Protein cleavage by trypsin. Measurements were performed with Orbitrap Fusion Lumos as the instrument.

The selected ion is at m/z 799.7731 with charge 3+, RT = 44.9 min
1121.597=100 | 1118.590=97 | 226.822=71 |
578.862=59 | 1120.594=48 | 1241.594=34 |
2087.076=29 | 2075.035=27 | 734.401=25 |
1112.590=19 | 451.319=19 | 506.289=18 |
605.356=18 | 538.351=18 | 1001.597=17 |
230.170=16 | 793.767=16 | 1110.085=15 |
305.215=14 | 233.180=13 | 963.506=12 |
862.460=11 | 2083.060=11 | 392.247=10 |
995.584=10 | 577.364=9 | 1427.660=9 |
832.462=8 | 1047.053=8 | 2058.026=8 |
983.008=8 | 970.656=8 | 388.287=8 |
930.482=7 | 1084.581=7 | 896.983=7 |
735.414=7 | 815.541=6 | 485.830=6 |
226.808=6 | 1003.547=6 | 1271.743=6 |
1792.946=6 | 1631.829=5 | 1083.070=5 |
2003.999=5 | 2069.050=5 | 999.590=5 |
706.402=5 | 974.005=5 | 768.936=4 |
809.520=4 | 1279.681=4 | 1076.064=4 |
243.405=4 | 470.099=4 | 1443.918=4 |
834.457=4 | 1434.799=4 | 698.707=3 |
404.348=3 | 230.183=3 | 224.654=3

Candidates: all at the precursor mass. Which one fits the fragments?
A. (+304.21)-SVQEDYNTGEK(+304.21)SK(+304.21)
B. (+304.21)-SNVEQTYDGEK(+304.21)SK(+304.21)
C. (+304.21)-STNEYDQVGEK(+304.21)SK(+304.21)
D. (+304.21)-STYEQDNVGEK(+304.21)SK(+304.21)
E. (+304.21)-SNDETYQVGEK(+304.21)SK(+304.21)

B, that is, (+304.21)-SNVEQTYDGEK(+304.21)SK(+304.21). Matched b and y ion counts: 11 for A, 21 for B, 11 for C, 11 for D and 12 for E.

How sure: confident, 99%
Assignments: 305.22: intact tag | 392.25: b1 | 451.32: y1 | 485.83: y3(2+) | 506.29: b2 | 538.35: y2 | 577.36: a3 | 578.86: y5(2+) | 605.36: b3 | 706.40: a4 | 734.40: b4 | 793.77: parent-H2O(3+) | 832.46: y9(2+) | 862.46: b5 | 896.98: y10(2+) | 930.48: b11(2+) | 963.51: b6 | 970.66: y3 | 974.01: b12(2+) | 1003.55: y12(2+) | 1241.59: b8 | 1271.74: y6 | 1427.66: b10 | 1434.80: y7 | 1792.95: y10